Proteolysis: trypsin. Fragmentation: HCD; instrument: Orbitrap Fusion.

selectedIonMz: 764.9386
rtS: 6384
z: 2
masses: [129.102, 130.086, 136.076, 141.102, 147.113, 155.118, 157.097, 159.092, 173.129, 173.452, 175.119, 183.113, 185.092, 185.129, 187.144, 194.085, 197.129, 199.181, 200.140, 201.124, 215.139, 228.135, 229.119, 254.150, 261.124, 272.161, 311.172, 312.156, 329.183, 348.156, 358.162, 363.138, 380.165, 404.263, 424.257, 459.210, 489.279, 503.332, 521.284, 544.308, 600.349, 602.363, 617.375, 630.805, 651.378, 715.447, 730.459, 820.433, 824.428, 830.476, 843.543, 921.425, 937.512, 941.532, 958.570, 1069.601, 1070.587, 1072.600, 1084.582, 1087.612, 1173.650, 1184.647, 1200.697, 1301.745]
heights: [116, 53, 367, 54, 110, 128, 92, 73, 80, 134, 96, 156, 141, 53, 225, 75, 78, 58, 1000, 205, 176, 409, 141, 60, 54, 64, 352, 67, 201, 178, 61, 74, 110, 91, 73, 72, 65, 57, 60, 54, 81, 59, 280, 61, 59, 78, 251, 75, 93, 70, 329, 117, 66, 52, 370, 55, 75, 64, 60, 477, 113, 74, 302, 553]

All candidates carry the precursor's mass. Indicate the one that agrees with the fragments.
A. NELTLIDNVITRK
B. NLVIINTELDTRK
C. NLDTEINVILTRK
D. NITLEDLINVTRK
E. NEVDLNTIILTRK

Choice D, NITLEDLINVTRK. A count of matched b and y ions gives 4 for A, 5 for B, 6 for C, 14 for D and 2 for E.

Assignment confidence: confident
Ion assignments: {"129.102": "y1-H2O", "130.086": "y1-NH3", "147.113": "y1", "173.129": "int. VT-CO", "183.113": "int. VT-H2O", "187.144": "int. IT-CO", "197.129": "int. IT-H2O", "200.140": "a2", "201.124": "int. VT", "215.139": "int. IT", "228.135": "b2", "229.119": "int. DL", "311.172": "b3-H2O", "312.156": "b3-NH3", "329.183": "b3", "358.162": "int. LED", "404.263": "y3", "424.257": "b4-H2O", "459.210": "int. TLED", "503.332": "y4", "544.308": "y9++", "600.349": "y5-NH3", "617.375": "y5", "651.378": "y11++", "730.459": "y6", "843.543": "y7", "958.570": "y8", "1069.601": "y9-H2O", "1070.587": "y9-NH3", "1087.612": "y9", "1200.697": "y10", "1301.745": "y11"}